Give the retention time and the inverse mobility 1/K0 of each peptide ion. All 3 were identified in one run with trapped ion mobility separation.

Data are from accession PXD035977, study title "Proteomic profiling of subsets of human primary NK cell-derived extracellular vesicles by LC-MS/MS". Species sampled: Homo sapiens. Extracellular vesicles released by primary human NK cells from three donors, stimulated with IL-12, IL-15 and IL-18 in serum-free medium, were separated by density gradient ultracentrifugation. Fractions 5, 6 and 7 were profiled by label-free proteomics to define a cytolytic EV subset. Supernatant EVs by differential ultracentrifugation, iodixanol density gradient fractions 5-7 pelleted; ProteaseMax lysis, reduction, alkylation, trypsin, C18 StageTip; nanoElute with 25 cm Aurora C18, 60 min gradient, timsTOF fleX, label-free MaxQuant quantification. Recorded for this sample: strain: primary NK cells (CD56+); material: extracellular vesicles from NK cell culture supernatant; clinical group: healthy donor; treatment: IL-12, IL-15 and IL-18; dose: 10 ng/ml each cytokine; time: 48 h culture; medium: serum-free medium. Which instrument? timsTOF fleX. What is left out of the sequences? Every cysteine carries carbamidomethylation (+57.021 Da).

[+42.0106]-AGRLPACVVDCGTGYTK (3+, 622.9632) RT 27.1 min; 1/K0 = 0.871
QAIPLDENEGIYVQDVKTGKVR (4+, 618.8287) RT 26.2 min; 1/K0 = 0.885
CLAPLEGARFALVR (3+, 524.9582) RT 32.3 min; 1/K0 = 0.862